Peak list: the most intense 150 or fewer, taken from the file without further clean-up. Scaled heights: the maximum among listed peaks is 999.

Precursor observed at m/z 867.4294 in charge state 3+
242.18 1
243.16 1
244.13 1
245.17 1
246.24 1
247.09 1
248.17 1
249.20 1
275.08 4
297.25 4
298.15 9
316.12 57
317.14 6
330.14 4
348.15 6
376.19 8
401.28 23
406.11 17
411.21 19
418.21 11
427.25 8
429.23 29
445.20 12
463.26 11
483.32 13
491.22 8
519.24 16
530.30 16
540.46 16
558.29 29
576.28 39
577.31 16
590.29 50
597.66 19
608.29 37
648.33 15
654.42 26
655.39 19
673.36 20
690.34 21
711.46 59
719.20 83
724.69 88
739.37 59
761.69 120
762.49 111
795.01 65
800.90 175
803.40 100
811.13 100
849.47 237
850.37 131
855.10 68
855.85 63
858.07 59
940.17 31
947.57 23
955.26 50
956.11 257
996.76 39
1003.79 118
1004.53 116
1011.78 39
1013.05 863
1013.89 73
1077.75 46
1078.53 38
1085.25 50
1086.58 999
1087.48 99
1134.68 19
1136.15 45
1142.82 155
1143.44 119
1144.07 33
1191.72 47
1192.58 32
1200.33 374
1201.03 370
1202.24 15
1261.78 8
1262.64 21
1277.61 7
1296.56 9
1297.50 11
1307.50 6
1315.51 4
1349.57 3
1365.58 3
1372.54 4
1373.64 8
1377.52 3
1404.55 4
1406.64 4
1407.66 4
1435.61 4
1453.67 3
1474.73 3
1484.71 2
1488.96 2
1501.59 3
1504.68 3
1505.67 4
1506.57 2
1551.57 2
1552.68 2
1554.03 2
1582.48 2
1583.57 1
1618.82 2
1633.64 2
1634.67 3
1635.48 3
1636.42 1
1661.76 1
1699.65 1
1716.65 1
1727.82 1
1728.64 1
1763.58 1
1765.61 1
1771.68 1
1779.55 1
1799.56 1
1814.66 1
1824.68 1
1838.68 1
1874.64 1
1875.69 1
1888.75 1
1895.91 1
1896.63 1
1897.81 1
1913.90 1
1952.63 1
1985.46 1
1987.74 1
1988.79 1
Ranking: {"SLDLFNC(cam)EVTNLNDYR(+6)ENVFK(+4)": "very high, 99%"}
Mods: carbamidomethylation on C7, a heavy SILAC label on R16 and a SILAC label on K21 | Molecular formula: C107[13C]6H168[2H]4N30O38S | Theoretical neutral mass: 2599.2622 Da | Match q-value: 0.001 | Source protein: Acidic leucine-rich nuclear phosphoprotein 32 family member A (ANP32A, P39687) | Position in protein: 117-137 | Organism: Homo sapiens | Observed mass: 2599.266 Da
Matched peaks:
b3: 316.12
a4: 401.28
b4: 429.23
b5-H2O: 558.29
b5: 576.28
b5 M+1: 577.31
b10 2+: 590.29
y10 2+: 654.42
b6-NH3: 673.36
b6: 690.34
y11 2+: 711.46
y17 3+: 724.69
y12 2+: 761.69
y19 3+: 800.90
y13 2+: 811.13
y15 2+: 956.11
y16 2+: 1013.05
y17-H2O 2+: 1077.75
y17 2+: 1086.58
y18 2+ or b19-H2O 2+: 1142.82
y19-H2O 2+: 1191.72
y19 2+: 1200.33

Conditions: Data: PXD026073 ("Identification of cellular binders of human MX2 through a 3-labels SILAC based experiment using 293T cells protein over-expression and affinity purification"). The sample derives from Homo sapiens. The sample: strain: 293T; material: cell lysate; extract: streptavidin affinity purification. Cleavage enzyme: trypsin. Data were collected on LTQ Orbitrap Velos. Fragment tolerance: 0.5 m/z.